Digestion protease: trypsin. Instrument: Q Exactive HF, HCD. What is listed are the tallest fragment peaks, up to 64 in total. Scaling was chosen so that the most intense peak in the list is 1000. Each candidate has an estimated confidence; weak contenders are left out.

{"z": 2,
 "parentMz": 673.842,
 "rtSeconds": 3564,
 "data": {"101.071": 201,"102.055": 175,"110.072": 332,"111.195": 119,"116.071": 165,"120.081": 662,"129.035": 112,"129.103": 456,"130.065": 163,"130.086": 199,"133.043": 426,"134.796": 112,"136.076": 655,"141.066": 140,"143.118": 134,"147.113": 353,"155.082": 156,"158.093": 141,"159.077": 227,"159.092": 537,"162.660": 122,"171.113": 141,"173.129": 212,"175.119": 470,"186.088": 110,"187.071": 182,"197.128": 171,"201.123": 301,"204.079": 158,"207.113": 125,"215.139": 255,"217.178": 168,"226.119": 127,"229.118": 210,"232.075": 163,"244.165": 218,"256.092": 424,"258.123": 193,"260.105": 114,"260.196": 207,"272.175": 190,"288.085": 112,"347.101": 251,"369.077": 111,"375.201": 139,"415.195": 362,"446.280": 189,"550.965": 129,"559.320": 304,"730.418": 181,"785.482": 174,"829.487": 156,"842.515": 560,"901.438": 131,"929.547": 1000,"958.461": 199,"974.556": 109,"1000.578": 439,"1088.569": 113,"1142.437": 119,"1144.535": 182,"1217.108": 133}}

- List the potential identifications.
  ADC[Carbamidomethyl]ASGILLAAER [secure, 99%]

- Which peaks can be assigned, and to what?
  929.547 [y9], 842.515 [y8], 175.119 [y1], 1000.578 [y10], 133.043 [C(cam) immonium], 559.320 [y5], 347.101 [b3], 159.077 [a2], 187.071 [b2], 102.055 [E immonium], 785.482 [y7], 158.093 [y1-NH3], 375.201 [y3], 901.438 [b9]

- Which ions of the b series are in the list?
  b2, b3 and b9.

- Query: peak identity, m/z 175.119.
  Assignment for m/z 175.119: y1, i.e. the last residue (R), charge 1+.

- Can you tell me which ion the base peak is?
  The peak at m/z 929.547 is the ion y9, which here means the last 9 residues (SGILLAAER), charge 1+.

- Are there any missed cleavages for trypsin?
  No site was missed.